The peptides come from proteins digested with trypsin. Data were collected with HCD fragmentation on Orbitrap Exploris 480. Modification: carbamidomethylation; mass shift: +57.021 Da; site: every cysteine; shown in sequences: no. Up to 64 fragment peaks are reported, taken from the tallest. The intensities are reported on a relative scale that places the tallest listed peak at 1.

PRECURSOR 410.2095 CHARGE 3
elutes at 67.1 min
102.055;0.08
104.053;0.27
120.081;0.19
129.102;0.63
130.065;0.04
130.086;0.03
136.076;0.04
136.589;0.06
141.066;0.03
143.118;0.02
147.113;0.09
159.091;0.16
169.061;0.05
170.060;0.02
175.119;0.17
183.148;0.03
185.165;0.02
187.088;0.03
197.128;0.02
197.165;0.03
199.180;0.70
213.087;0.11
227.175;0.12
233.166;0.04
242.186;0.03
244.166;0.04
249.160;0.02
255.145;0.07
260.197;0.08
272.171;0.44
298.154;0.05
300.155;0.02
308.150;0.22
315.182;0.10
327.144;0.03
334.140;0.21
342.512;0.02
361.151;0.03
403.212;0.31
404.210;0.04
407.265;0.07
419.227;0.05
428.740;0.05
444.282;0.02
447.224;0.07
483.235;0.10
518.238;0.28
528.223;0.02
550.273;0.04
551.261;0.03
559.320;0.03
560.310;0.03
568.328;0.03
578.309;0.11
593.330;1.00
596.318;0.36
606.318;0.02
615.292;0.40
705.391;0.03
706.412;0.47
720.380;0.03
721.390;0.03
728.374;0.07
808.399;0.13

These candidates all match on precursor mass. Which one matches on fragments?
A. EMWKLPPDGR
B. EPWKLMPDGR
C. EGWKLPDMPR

Option C, EGWKLPDMPR. Matched ions (b and y): 1 for A, 1 for B and 9 for C.

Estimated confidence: 99%
Labelled peaks: {"a1": 102.055, "imm M": 104.053, "y2^2": 136.589, "imm W": 159.091, "b2-18": 169.061, "y1": 175.119, "y2-17": 255.145, "y2": 272.171, "y5^2": 308.150, "y3": 403.212, "parent-18^3": 404.210, "y7^2": 428.740, "b4-18": 483.235, "y4": 518.238, "b5-18": 596.318, "y5": 615.292, "y6": 728.374, "b7-18": 808.399}
Probably mixed in: ILGEFLK, charge 2, m/z 410.25; its peaks: y1 147.113, b2 227.175, y2 260.197, y3 407.265, b5 560.310, y5 593.330, y6 706.412